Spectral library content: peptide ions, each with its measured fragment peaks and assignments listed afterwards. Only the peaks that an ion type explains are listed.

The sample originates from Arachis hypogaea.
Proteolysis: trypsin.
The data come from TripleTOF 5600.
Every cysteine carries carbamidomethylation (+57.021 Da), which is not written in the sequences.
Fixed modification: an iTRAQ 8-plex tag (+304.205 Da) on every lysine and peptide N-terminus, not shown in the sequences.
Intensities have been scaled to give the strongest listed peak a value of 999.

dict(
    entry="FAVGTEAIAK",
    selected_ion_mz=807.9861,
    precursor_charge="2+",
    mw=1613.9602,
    x=np.array([305.211, 424.279, 451.316, 452.279, 495.323, 522.354, 523.317, 594.392, 622.381, 635.431, 679.400, 706.470, 835.521, 909.486, 936.562, 980.529, 993.580, 1092.672, 1093.619, 1163.685, 1164.635, 1614.961]),
    abundance=np.array([39, 48, 82, 147, 22, 70, 130, 26, 90, 18, 17, 21, 16, 52, 12, 42, 50, 39, 37, 84, 25, 999]),
    label=["cleaved tag", "a(1)", "y(1)", "b(1)", "a(2)", "y(2)", "b(2)", "a(3)", "b(3)", "y(3)", "b(4)", "y(4)", "y(5)", "b(6)", "y(6)", "b(7)", "y(7)", "y(8)", "b(8)", "y(9)", "b(9)", "prec"]
)
Confidence in the match: 99%

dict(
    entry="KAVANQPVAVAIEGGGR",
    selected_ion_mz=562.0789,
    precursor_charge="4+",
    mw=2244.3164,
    x=np.array([158.093, 175.119, 305.208, 346.187, 454.304, 475.226, 588.300, 659.352, 737.518, 808.540, 829.445, 879.625, 978.645, 1025.569, 1092.695, 1192.751, 1220.746, 1416.870]),
    abundance=np.array([445, 255, 238, 473, 441, 312, 259, 485, 514, 421, 393, 154, 281, 154, 130, 212, 999, 286]),
    label=["y(1)-17", "y(1)", "cleaved tag", "y(4)", "b(3)(2+)", "y(5)", "y(6)", "y(7)", "b(1)", "b(2)", "y(9)", "a(3)", "b(4)", "y(11)", "b(5)", "a(6)", "b(6)", "b(8)"]
)
Confidence in the match: 99%

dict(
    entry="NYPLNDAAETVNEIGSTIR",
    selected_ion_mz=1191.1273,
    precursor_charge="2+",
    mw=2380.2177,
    x=np.array([175.122, 389.252, 419.261, 582.292, 582.320, 646.383, 889.457, 981.996, 988.546, 1003.532, 1021.522, 1089.599, 1182.618, 1289.648, 1360.726]),
    abundance=np.array([180, 164, 722, 300, 999, 215, 196, 186, 148, 156, 390, 363, 391, 337, 633]),
    label=["y(1)", "y(3)", "b(1)", "internal PLNDAA", "b(2)", "y(6)", "y(8)", "y(18)(2+)", "y(9)", "b(6)-18", "b(6)", "y(10)", "prec-17(2+)", "y(12)", "y(13)"]
)
Confidence in the match: 99%

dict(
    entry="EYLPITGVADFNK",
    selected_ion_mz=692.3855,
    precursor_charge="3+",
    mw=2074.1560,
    x=np.array([136.077, 157.097, 159.077, 211.145, 305.211, 369.212, 406.253, 434.254, 451.315, 548.330, 565.357, 569.323, 579.295, 597.315, 682.404, 710.399, 712.418, 807.448, 827.453, 898.487, 920.530, 1003.571, 1054.572, 1060.596, 1078.597]),
    abundance=np.array([50, 35, 46, 42, 74, 24, 33, 465, 162, 22, 141, 156, 20, 631, 146, 999, 114, 104, 111, 98, 106, 35, 27, 21, 81]),
    label=["imm Y", "internal GV", "internal TG", "internal LP", "cleaved tag", "internal PITG", "a(1)", "b(1)", "y(1)", "y(2)-17", "y(2)", "a(2)", "b(2)-18", "b(2)", "a(3)", "b(3)", "y(3)", "b(4)", "y(4)", "y(5)", "b(5)", "b(6)-18", "y(7)", "b(7)-18", "b(7)"]
)
Confidence in the match: 99%